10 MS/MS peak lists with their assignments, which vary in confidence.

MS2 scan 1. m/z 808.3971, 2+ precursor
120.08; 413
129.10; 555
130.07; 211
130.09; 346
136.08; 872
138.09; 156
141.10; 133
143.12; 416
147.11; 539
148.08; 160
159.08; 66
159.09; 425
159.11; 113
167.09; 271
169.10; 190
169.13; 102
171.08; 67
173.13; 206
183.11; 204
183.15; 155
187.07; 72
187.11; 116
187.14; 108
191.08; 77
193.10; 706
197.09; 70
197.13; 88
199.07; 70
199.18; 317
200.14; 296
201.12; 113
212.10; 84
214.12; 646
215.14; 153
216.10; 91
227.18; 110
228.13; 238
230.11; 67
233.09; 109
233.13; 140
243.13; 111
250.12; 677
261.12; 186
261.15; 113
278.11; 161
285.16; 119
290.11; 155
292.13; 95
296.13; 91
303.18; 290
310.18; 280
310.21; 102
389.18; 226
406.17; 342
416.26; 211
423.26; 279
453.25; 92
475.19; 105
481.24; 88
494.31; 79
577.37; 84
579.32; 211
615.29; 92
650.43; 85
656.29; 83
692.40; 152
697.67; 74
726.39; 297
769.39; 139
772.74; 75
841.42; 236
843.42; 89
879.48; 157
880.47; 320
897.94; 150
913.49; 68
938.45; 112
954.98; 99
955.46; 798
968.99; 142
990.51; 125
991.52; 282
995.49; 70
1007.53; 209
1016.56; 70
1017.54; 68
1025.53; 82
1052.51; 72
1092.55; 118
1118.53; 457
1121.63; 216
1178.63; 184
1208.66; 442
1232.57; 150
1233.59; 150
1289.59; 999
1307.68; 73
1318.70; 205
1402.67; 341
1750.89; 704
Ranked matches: not identified

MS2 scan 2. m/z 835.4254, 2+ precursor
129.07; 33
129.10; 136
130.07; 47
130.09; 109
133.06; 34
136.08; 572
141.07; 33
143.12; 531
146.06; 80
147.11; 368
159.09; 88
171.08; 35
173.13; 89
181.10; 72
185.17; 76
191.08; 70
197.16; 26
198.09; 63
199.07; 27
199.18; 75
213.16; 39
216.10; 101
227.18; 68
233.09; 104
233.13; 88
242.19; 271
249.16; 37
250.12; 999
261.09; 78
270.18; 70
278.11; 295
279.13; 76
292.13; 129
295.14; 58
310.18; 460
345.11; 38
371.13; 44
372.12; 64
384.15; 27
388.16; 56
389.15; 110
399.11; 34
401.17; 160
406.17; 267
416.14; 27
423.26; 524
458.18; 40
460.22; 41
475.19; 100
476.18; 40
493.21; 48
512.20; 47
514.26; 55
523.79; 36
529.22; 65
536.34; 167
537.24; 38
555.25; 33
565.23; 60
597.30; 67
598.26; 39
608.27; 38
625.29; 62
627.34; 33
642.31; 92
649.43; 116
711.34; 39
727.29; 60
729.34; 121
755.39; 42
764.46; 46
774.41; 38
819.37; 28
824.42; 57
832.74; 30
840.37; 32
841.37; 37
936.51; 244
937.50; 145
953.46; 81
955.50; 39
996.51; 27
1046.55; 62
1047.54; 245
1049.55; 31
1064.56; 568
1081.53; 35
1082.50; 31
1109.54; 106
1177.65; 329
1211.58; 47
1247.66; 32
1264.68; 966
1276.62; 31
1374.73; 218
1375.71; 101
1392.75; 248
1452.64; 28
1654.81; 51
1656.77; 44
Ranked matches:
* NYQSLQD[Carbamidomethyl]DLILYK (prob. 75%)
Labelled peaks: {"a2": 250.12, "y10": 1264.68, "imm(Y)": 136.08, "y8": 1064.56, "y3": 423.26, "y2": 310.18, "y1": 147.11, "y9": 1177.65, "b2": 278.11, "b3": 406.17, "y11": 1392.75, "y8-NH3": 1047.54, "y7": 936.51, "y11-H2O": 1374.73, "y4": 536.34, "int D[Carbamidomethyl]DL": 401.17, "y1-H2O": 129.10, "int YQ": 292.13, "y5": 649.43, "b3-NH3": 389.15, "y1-NH3": 130.09, "int QS": 216.10, "y11-NH3": 1375.71, "b4-H2O": 475.19, "b2-NH3": 261.09, "int LI-CO": 199.18, "int LI": 227.18, "int LQD[Carbamidomethyl]D": 529.22, "int QS-H2O": 198.09, "y8-H2O": 1046.55, "b3-H2O": 388.16, "b4": 493.21, "y6": 764.46, "y10-NH3": 1247.66, "int QD[Carbamidomethyl]D": 416.14}

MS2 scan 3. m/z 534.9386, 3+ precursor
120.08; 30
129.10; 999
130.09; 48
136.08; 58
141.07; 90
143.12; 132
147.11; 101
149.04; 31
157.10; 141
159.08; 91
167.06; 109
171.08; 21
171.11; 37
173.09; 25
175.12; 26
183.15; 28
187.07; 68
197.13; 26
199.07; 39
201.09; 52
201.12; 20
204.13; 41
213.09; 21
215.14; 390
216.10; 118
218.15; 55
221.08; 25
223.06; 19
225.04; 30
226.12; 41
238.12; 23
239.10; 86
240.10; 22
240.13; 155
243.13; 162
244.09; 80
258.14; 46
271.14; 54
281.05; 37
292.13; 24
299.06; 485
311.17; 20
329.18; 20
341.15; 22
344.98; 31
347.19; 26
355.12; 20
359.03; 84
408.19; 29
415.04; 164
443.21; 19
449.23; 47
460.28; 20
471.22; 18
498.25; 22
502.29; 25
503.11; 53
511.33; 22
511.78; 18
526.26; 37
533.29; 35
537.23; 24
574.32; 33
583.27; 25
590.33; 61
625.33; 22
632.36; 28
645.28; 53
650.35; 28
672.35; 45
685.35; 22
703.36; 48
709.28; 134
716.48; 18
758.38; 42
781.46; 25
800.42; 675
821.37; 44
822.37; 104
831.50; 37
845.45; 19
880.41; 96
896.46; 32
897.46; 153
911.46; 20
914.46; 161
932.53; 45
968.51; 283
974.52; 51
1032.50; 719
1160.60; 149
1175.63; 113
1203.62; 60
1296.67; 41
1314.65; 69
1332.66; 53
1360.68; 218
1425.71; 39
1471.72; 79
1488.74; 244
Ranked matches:
* LEAEKPIID[Carbamidomethyl]EM[Oxidation]NK (prob. 70%)
Labelled peaks: {"y1-H2O": 129.10, "y8": 1032.50, "a2": 215.14, "y8-CH4SO": 968.51, "y11": 1360.68, "b2": 243.13, "y9": 1160.60, "y5": 709.28, "y6": 822.37, "y1": 147.11, "y12-H2O": 1471.72, "y5-CH4SO": 645.28, "y1-NH3": 130.09, "y11-CH4SO": 1296.67, "y3": 408.19, "b6-H2O": 650.35, "y4": 537.23, "int AEK": 329.18, "int AEK-H2O": 311.17, "b4": 443.21}

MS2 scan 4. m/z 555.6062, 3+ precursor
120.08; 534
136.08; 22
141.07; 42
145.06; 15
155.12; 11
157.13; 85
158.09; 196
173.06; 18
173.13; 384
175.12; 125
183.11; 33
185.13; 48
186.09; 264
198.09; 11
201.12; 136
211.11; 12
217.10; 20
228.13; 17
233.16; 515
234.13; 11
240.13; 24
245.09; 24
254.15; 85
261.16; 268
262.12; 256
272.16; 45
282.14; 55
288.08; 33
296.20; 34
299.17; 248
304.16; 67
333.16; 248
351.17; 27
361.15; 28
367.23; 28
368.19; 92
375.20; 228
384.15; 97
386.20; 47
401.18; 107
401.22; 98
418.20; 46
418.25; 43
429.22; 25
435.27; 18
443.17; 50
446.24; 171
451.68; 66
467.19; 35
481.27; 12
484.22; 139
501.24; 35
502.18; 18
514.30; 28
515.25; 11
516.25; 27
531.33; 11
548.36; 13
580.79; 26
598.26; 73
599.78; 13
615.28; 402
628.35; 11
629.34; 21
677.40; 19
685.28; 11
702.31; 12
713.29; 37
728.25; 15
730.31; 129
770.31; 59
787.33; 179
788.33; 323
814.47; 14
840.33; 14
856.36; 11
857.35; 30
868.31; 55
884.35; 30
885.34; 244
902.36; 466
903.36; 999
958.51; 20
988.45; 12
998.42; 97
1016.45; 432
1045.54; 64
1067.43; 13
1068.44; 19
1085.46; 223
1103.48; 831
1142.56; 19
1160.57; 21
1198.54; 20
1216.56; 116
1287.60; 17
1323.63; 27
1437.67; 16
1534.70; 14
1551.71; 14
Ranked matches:
* LNNYN[Deamidated]SGSHEIFLR (prob. 90%)
Calculated monoisotopic mass: 1663.7954 Da
Explained intensity: 12%
Labelled peaks: {"imm(F)": 120.08, "y1-NH3": 158.09, "y1": 175.12, "y9": 1045.54, "y3-NH3": 418.25, "y11": 1323.63, "y10²⁺": 580.79, "imm(Y)": 136.08, "y10": 1160.57, "y8": 958.51, "y10-H2O": 1142.56, "y5": 677.40, "y3": 435.27, "b2": 228.13, "y12": 1437.67, "y13-NH3": 1534.70, "y6": 814.47, "y13": 1551.71, "y4": 548.36, "b2-NH3": 211.11, "y4-NH3": 531.33}

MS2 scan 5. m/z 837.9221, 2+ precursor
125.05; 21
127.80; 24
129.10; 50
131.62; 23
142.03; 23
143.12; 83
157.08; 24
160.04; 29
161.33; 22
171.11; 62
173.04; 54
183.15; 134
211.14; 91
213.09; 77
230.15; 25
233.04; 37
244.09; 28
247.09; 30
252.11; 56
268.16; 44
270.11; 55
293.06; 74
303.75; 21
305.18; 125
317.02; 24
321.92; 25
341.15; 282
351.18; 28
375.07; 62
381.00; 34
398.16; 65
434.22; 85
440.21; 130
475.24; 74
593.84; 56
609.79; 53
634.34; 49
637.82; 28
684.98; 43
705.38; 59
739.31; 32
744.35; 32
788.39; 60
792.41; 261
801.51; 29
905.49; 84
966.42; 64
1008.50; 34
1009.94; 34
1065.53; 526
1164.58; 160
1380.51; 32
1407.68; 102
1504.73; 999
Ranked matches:
* VAPDQVC[Carbamidomethyl]ISATVE[Carbamidomethyl]TK (prob. 65%)
Labelled peaks: {"y13": 1504.73, "y9": 1065.53, "int PDQ": 341.15, "y7": 792.41, "y10": 1164.58, "int PDQV": 440.21, "y12": 1407.68, "y3": 434.22, "y8": 905.49, "a2": 143.12, "int PD": 213.09, "b2": 171.11, "y14²⁺": 788.39, "y6": 705.38, "y1-H2O": 129.10, "y5": 634.34, "b3": 268.16, "y13-NH3²⁺": 744.35, "y11-H2O²⁺": 637.82, "int DQ": 244.09, "y2-H2O": 230.15}

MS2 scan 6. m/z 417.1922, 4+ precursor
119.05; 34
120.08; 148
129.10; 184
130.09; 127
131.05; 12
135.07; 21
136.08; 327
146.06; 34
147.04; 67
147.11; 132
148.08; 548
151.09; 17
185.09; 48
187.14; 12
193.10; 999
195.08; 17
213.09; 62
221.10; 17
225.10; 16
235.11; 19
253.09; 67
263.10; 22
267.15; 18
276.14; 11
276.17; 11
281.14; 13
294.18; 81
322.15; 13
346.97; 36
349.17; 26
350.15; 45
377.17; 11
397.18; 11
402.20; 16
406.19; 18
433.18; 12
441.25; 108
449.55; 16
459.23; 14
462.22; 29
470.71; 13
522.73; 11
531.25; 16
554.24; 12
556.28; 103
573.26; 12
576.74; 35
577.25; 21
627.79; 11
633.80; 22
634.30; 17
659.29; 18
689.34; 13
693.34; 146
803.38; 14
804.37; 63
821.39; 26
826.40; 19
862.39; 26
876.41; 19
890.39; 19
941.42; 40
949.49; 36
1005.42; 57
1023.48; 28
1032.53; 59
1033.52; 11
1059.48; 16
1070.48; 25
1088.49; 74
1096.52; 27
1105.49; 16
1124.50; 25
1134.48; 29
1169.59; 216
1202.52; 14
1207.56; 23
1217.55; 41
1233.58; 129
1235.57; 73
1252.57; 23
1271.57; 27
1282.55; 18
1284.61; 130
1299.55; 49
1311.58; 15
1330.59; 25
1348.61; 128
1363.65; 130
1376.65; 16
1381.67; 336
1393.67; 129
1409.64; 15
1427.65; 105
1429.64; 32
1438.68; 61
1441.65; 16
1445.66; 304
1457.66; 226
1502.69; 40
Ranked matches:
* [Carbamidomethyl]-YPDHM[Oxidation]KQHDFFK (prob. 30%)
* YPD[Carbamidomethyl]HM[Oxidation]KQHDFFK (prob. 20%)
* YPDH[Carbamidomethyl]M[Oxidation]KQHDFFK (prob. 20%)
Labelled peaks, taking the likeliest candidate: {"a1": 193.10, "y11-CH4SO": 1381.67, "imm(Y)": 136.08, "y11": 1445.66, "y9-CH4SO": 1169.59, "y1-H2O": 129.10, "imm(F)": 120.08, "y5": 693.34, "y1": 147.11, "y10-CH4SO": 1284.61, "y9": 1233.58, "y10": 1348.61, "y1-NH3": 130.09, "y3": 441.25, "y11-H2O": 1427.65, "y4": 556.28, "y2": 294.18, "int DH": 253.09, "y6-NH3": 804.37, "int PD": 213.09, "y8-CH4SO": 1032.53, "int PD-CO": 185.09, "int PDH": 350.15, "y7": 949.49, "y8": 1096.52, "y6": 821.39, "y10-H2O": 1330.59, "int DF": 263.10, "int DF-CO": 235.11, "int DH-CO": 225.10, "y6-H2O²⁺": 402.20, "y6-H2O": 803.38, "y2-H2O": 276.17, "int M[Oxidation]K": 276.14}

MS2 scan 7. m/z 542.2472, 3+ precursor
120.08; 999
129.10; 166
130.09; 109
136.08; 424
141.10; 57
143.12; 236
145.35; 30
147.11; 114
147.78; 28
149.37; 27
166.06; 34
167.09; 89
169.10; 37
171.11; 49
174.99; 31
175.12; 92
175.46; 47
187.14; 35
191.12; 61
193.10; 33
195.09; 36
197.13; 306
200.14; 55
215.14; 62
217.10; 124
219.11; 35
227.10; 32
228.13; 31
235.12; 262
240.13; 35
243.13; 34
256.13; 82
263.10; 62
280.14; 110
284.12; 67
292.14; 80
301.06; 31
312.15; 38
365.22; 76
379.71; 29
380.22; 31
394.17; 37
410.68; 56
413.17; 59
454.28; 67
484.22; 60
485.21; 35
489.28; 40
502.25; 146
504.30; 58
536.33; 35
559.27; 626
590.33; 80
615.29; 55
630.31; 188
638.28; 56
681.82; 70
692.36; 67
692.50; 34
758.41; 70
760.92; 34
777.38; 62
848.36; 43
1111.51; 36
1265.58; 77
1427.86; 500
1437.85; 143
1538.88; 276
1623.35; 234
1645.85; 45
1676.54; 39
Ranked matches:
* FDPHTSYFAPEE[Carbamidomethyl]K (prob. 45%)
* FDPHTSYFAPE[Carbamidomethyl]EK (prob. 30%)
Labelled peaks, taking the likeliest candidate: {"imm(F)": 120.08, "y4": 559.27, "imm(Y)": 136.08, "y5": 630.31, "y1-H2O": 129.10, "y1": 147.11, "y4²⁺": 280.14, "y1-NH3": 130.09, "y2²⁺": 167.09, "y10": 1265.58, "y11²⁺": 681.82, "y6": 777.38, "b2": 263.10, "int PEE[Carbamidomethyl]": 413.17, "b7": 848.36}

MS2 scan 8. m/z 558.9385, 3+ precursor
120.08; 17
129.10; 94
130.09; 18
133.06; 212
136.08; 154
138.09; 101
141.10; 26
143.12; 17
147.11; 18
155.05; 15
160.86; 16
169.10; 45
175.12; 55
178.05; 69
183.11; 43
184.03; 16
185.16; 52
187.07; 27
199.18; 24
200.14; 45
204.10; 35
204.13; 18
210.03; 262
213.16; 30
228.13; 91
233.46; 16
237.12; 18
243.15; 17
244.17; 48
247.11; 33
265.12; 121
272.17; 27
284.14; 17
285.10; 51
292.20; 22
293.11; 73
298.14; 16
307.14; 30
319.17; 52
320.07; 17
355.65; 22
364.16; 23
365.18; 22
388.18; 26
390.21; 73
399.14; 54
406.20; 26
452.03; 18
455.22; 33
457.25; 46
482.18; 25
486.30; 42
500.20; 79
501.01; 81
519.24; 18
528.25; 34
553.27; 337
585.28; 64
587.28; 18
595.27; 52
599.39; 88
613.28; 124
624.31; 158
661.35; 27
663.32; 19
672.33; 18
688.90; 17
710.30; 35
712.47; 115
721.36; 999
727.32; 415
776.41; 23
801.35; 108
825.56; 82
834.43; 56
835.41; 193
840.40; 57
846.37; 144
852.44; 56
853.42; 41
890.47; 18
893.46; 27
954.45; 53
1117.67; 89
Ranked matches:
* M[Oxidation]HNTININPAYAGSR (prob. 98%)
Calculated monoisotopic mass: 1673.7944 Da
Explained intensity: 55%
Labelled peaks: {"y7": 721.36, "b6": 727.32, "y5": 553.27, "y8": 835.41, "y6": 624.31, "imm(Y)": 136.08, "b5": 613.28, "int IN": 228.13, "b4": 500.20, "y4": 390.21, "a5": 585.28, "b7": 840.40, "y1": 175.12, "b3": 399.14, "b8": 954.45, "b5-H2O": 595.27, "y3": 319.17, "b2": 285.10, "int PA": 169.10, "int IN-CO": 200.14, "b5²⁺": 307.14, "int PA-CO": 141.10, "b4-H2O": 482.18, "b7-CH4SO": 776.41, "b6²⁺": 364.16, "b6-NH3²⁺": 355.65, "b6-CH4SO": 663.32, "b5-H2O²⁺": 298.14}

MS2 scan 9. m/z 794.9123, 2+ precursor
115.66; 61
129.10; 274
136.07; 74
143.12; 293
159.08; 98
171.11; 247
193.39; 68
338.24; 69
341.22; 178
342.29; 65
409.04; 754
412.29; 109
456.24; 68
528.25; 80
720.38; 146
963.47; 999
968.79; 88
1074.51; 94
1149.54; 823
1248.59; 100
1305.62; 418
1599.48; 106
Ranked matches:
* GILGVE[Carbamidomethyl]GGELNSTASK (prob. 40%)
Labelled peaks: {"y10": 963.47, "y11": 1149.54, "y13": 1305.62, "a2": 143.12, "y1-H2O": 129.10, "b2": 171.11, "b4": 341.22, "y7": 720.38, "y12": 1248.59, "int AS": 159.08}

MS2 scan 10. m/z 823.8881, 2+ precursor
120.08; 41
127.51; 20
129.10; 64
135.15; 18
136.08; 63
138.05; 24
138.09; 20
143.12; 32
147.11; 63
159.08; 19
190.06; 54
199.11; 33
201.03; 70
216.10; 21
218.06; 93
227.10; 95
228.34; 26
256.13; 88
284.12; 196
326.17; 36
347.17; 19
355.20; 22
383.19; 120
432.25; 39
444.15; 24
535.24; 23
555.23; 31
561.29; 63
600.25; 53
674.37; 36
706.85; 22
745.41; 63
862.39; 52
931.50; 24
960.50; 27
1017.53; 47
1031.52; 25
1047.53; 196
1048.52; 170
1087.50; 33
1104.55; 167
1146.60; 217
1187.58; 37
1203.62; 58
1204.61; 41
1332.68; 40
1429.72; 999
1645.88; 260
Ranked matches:
* GC[Carbamidomethyl]PSLDADKDGVLD[Carbamidomethyl]K (prob. 35%)
Labelled peaks: {"y13": 1429.72, "b2": 218.06, "y1-H2O": 129.10, "y1": 147.11, "a2": 190.06, "y9": 1017.53, "y12": 1332.68, "y3": 432.25, "y13-NH3²⁺": 706.85}

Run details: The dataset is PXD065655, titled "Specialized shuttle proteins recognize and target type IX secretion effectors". The origin of the sample is Flavobacterium johnsoniae. The peptides come from proteins digested with trypsin. The peptides were measured on Q Exactive Plus. The peak lists were processed by MaxQuant, which moves fragments of known charge to their 1+ m/z.